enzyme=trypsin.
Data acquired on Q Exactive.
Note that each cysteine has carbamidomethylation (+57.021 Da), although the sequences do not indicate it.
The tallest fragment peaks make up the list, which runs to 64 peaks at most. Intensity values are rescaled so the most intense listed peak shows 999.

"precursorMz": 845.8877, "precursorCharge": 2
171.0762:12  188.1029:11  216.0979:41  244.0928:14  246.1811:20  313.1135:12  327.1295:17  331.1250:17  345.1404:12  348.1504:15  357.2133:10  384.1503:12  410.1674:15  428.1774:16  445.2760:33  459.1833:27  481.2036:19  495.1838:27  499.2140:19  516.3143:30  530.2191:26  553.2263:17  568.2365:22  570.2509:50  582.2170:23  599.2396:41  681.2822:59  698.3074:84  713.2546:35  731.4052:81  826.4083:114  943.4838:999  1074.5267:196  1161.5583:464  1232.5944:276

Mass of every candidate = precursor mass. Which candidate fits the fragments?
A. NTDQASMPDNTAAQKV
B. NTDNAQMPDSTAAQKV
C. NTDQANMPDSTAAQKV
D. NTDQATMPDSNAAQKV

NTDQASMPDNTAAQKV (A). The counts of b and y ions that match are 12 for A, 5 for B, 9 for C and 9 for D.

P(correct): 99%
Peak labels:
188.1029,a2
216.0979,b2
244.0928,int DQ
246.1811,y2
313.1135,b3-18
327.1295,int PDN
331.1250,b3
345.1404,int TDQ
357.2133,y3-17
428.1774,int PDNT
445.2760,y4
459.1833,b4
499.2140,int PDNTA
516.3143,y5
530.2191,b5
570.2509,int PDNTAA
599.2396,b6-18
731.4052,y7
943.4838,y9
1074.5267,y10
1161.5583,y11
1232.5944,y12